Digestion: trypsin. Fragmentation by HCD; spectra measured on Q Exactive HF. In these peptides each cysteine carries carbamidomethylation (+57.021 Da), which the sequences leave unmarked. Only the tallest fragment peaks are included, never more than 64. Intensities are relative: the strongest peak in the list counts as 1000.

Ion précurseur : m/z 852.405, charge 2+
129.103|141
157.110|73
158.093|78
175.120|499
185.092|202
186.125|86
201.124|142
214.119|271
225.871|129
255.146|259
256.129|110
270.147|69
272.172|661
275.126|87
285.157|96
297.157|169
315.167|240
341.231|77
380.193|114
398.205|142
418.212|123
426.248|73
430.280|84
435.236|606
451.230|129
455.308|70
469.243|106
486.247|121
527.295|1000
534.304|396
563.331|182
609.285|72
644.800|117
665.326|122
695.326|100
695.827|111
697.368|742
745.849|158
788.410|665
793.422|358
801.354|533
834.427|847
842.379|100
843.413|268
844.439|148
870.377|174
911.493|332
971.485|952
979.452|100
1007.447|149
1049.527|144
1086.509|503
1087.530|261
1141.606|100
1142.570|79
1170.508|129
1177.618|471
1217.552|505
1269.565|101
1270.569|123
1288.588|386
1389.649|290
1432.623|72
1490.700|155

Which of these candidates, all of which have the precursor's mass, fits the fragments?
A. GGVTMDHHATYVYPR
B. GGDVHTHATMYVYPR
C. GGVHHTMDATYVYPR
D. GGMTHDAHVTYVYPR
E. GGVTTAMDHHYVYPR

Which one? E, GGVTTAMDHHYVYPR.

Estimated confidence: 0.99
Assignments: 175.120 (y1), 272.172 (y2), 435.236 (y3), 534.304 (y4), 697.368 (y5), 834.427 (y6), 971.485 (y7), 486.247 (y7(2+)), 1086.509 (y8), 1217.552 (y9), 609.285 (y9(2+)), 1288.588 (y10), 644.800 (y10(2+)), 1389.649 (y11), 695.326 (y11(2+)), 1490.700 (y12), 745.849 (y12(2+)), 214.119 (b3), 315.167 (b4), 870.377 (b9), 1007.447 (b10), 1170.508 (b11), 1269.565 (b12), 1432.623 (b13), 157.110 (y1-H2O), 158.093 (y1-NH3), 255.146 (y2-NH3), 418.212 (y3-NH3), 1270.569 (y10-H2O), 297.157 (b4-H2O), 398.205 (b5-H2O), 469.243 (b6-H2O), 186.125 (a3), 842.379 (a9), 201.124 (VT internal), 275.126 (HH internal), 695.827 (y11(2+) M+1)